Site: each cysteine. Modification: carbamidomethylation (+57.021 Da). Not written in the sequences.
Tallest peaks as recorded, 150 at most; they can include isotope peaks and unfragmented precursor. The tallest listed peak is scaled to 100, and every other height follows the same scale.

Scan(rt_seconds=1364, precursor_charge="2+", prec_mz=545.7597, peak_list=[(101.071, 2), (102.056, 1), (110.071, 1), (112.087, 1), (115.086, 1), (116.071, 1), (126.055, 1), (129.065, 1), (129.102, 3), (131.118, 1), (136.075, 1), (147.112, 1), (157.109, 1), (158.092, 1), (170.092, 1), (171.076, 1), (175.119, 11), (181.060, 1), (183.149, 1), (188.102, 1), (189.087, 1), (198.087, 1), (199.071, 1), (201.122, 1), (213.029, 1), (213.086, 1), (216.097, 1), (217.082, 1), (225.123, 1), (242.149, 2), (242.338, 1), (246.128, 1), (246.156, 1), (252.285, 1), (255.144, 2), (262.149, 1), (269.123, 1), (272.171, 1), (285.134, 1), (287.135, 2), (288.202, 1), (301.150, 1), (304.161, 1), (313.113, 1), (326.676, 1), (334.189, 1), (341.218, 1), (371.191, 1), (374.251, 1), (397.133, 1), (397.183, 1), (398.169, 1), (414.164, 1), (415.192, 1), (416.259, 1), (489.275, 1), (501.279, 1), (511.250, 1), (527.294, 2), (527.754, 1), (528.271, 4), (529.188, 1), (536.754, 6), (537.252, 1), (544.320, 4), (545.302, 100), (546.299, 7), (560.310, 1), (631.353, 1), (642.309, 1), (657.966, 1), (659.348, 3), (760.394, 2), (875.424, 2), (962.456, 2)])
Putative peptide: QSDTDQQIR
Confidence in the match: secure
Explained intensity: 23%
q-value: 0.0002
Protein match: AP1AR (Ap1ar, E9PYF7)
Protein positions: 290-298
Species: Mus musculus
Observed mass: 1089.505 Da
Order not fixed by the main ion series: D5-Q6
Fragment assignments:
101.071  a1
112.087  Imm-R-NH3
157.109  y1-H2O
158.092  y1-NH3
175.119  y1
188.102  a2
189.087  internal-DT-CO
198.087  b2-H2O
199.071  b2-NH3
216.097  b2
217.082  internal-DT
242.149  internal-QI
288.202  y2
313.113  b3-H2O
414.164  b4-H2O
416.259  y3
527.294  y4-NH3
529.188  b5-H2O
536.754  precursor-H2O++
537.252  precursor-H2O++ iso1
659.348  y5
760.394  y6
875.424  y7
962.456  y8

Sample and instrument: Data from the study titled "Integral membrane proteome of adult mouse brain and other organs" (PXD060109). Taxon: Mus musculus. Experimental condition: genotype: wild type; material: intestine; extract: integral membrane fraction (carbonate-extracted); time: adult. Proteolysis: trypsin.